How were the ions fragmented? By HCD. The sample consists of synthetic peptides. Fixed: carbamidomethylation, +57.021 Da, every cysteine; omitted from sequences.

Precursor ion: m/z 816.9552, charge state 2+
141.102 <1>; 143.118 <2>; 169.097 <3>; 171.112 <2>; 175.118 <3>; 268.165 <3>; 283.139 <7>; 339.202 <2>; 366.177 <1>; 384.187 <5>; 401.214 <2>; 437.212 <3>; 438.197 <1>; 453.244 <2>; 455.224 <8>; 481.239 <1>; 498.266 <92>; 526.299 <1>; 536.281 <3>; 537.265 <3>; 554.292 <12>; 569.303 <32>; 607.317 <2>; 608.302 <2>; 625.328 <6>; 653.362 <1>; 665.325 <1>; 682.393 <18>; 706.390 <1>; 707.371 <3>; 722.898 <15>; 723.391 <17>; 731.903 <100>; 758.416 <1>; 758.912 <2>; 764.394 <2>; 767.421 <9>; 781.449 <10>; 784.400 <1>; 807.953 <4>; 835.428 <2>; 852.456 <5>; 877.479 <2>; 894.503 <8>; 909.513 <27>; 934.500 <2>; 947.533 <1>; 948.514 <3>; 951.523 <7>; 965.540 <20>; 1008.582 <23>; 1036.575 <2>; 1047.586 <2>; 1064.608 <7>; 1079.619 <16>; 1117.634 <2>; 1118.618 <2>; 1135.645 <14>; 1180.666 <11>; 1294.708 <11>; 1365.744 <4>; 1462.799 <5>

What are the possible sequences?
VAPANTAVQVIAPPER
Assignment confidence: 99%

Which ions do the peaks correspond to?
| m/z | ion |
|---|---|
| 141.102 | internal AP-CO |
| 143.118 | a_2 |
| 169.097 | internal AP |
| 171.112 | b_2 |
| 175.118 | y_1 |
| 268.165 | b_3 |
| 283.139 | internal PAN |
| 339.202 | b_4 |
| 384.187 | y_3-NH3 |
| 401.214 | y_3 |
| 453.244 | b_5 |
| 455.224 | internal PANTA |
| 481.239 | y_4-NH3 |
| 498.266 | y_4 |
| 526.299 | a_6 |
| 536.281 | b_6-H2O |
| 537.265 | b_6-NH3 |
| 554.292 | b_6 |
| 569.303 | y_5 |
| 607.317 | b_7-H2O |
| 608.302 | b_7-NH3 |
| 625.328 | b_7 |
| 682.393 | y_6 |
| 706.390 | b_8-H2O |
| 707.371 | b_8-NH3 |
| 722.898 | y_14-H2O^2 |
| 723.391 | y_14-NH3^2 |
| 731.903 | y_14^2 |
| 758.416 | y_15-H2O^2 |
| 758.912 | y_15-NH3^2 |
| 767.421 | y_15^2 |
| 781.449 | y_7 |
| 807.953 | parent-H2O^2 |
| 835.428 | b_9-NH3 |
| 852.456 | b_9 |
| 909.513 | y_8 |
| 934.500 | b_10-NH3 |
| 951.523 | b_10 |
| 1008.582 | y_9 |
| 1047.586 | b_11-NH3 |
| 1064.608 | b_11 |
| 1079.619 | y_10 |
| 1117.634 | b_12-H2O |
| 1118.618 | b_12-NH3 |
| 1135.645 | b_12 |
| 1180.666 | y_11 |
| 1294.708 | y_12 |
| 1365.744 | y_13 |
| 1462.799 | y_14 |

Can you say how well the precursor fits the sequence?
The calculated m/z equals 816.9570; accordingly, the error equals -2.2 ppm.